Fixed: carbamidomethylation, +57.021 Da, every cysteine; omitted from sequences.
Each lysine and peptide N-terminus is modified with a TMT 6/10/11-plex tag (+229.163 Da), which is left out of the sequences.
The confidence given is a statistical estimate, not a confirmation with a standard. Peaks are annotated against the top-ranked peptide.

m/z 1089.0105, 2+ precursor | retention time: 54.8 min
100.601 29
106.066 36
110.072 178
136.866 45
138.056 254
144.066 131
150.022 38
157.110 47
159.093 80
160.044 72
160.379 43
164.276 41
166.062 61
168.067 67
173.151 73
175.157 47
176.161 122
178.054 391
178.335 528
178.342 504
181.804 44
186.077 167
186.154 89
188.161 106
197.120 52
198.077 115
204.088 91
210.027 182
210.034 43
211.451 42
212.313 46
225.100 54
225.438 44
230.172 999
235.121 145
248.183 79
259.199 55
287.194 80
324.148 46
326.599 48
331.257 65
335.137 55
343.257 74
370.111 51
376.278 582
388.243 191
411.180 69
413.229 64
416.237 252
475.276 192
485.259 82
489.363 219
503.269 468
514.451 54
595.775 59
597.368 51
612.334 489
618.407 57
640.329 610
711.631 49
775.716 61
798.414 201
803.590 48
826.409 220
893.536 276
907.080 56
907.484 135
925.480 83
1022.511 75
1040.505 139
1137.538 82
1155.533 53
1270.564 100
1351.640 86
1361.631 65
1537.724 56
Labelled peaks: whole tag (230.17) | b4 (640.33) | y1 (376.28) | a4 (612.33) | b3 (503.27) | b2 (416.24) | b5 (826.41) | y2 (489.36) | a5 (798.41) | a3 (475.28) | a2 (388.24) | Imm-H (110.07) | b7 (1040.51) | y5 (907.48) | b9 (1270.56) | y9 (1351.64) | b6 (925.48) | y7 (1137.54) | b3-H2O (485.26) | Imm-W (159.09) | b1 (287.19) | y6 (1022.51) | internal SHW (411.18) | y3 (618.41) | y10 (1537.72) | a1 (259.20) | b8 (1155.53)
ID: GESHWVDDDCEEIK 0.99
Calculated mass: 2176.0148 Da
Share of listed intensity explained: 54%

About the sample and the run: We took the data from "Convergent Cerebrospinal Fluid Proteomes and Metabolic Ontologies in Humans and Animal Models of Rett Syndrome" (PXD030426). The study's record names Homo sapiens and Rattus norvegicus. Proteolysis: trypsin. The mass spectrometer used was Orbitrap Fusion Lumos, with HCD as the fragmentation method.